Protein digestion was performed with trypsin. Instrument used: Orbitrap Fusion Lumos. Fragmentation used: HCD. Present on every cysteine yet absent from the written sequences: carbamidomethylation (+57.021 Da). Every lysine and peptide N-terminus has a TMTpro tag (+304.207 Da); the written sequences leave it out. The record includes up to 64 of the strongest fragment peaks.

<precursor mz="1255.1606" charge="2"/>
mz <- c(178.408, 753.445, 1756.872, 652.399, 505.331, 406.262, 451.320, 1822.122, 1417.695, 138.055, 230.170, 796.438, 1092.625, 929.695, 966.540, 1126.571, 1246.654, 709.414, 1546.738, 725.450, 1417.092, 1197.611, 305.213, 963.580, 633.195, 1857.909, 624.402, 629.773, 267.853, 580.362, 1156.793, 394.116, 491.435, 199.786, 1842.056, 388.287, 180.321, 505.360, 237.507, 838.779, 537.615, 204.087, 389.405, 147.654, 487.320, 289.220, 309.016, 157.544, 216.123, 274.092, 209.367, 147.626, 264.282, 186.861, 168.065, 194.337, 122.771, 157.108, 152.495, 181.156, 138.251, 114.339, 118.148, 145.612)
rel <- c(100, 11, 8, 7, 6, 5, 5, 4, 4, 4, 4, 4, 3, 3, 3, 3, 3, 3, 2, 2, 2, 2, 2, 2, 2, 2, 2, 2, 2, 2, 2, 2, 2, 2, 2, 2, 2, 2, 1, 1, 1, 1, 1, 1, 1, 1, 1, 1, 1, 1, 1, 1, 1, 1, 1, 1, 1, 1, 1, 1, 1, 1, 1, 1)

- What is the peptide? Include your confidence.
  TVFTPLEYGACGLSEEK
Chance of being right: 0.99
Other contenders: none close

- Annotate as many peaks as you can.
  m/z 305.213: cleaved tag
m/z 406.262: b(1)
m/z 451.320: y(1)
m/z 487.320: b(2)-H2O
m/z 505.331: b(2)
m/z 580.362: y(2)
m/z 624.402: a(3)
m/z 652.399: b(3)
m/z 725.450: a(4)
m/z 753.445: b(4)
m/z 796.438: y(4)
m/z 963.580: b(6)
m/z 966.540: y(6)
m/z 1092.625: b(7)
m/z 1126.571: y(7)
m/z 1197.611: y(8)
m/z 1246.654: parent-NH3 2+
m/z 1417.695: y(10)
m/z 1546.738: y(11)
m/z 1756.872: y(13)
m/z 1857.909: y(14)

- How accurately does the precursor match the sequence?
  The theoretical value, m/z 1255.1606, yields a relative error of 0.0 ppm.